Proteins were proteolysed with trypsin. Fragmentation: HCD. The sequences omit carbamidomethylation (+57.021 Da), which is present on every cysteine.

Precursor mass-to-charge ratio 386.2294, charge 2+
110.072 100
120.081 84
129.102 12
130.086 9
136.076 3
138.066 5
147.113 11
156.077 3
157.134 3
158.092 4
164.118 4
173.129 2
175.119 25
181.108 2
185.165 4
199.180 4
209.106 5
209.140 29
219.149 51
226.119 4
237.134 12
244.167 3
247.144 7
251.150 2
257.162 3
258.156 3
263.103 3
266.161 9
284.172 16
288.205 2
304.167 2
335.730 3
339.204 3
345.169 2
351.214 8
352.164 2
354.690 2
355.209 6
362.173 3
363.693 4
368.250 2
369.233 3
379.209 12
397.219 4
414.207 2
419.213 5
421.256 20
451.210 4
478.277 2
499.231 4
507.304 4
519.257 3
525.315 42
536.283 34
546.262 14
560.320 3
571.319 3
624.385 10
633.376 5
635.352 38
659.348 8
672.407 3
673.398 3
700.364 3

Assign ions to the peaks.
147.113 [y1], 284.172 [y2], 355.209 [y3], 525.315 [y5], 624.385 [y6], 247.144 [b2], 304.167 [b3], 129.102 [y1-H2O], 130.086 [y1-NH3], 266.161 [y2-H2O], 219.149 [a2], 379.209 [int GLAH], 110.072 [H immonium], 120.081 [F immonium]

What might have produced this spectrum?
FVGLAHK
ID confidence: secure

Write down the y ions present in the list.
y1, y2, y3, y5 and y6.